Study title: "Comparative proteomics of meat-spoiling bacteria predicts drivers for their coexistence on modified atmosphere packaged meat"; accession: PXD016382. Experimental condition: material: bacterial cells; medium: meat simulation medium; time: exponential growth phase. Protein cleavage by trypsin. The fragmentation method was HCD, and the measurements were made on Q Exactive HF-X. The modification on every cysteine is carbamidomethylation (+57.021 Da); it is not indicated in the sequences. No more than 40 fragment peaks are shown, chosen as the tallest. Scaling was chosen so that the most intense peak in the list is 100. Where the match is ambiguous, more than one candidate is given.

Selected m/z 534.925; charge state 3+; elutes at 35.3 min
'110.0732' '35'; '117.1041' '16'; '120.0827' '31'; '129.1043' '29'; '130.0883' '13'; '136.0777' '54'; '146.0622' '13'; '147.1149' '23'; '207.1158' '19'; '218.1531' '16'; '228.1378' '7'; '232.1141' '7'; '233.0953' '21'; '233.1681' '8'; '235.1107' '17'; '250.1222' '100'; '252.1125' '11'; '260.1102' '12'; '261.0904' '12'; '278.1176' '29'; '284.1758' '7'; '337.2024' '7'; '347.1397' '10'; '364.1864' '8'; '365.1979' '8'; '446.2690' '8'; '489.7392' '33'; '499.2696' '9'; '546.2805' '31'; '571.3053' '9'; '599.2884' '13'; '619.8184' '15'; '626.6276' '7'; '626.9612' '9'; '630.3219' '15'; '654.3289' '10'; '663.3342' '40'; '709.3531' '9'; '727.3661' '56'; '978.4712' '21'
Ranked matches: {"NYSFIGGHPMAGSHK": 0.90}
Modified residues: none
Monoisotopic mass: 1601.7409 Da
Share of listed intensity explained: 81%
Backbone bonds with an ion: 8 of 14
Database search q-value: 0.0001
Order not fixed by the main ion series: N1-Y2, G6-H8, P9-M10, A11-S13
What each peak is: 250.1222 = a2, 727.3661 = y7, 136.0777 = immonium Y, 663.3342 = y13++, 110.0732 = immonium H, 489.7392 = y10++, 120.0827 = immonium F, 546.2805 = y11++, 129.1043 = y1-H2O, 278.1176 = b2, 147.1149 = y1, 978.4712 = y10, 207.1158 = int SF-CO, 235.1107 = int SF, 619.8184 = y12++, 130.0883 = y1-NH3, 260.1102 = b2-H2O, 261.0904 = b2-NH3, 252.1125 = int GGH, 347.1397 = b3-H2O, 654.3289 = y13-H2O++, 709.3531 = y7-H2O, 499.2696 = y5, 364.1864 = y7++, 365.1979 = int IGGH, 284.1758 = y2, 228.1378 = int IGG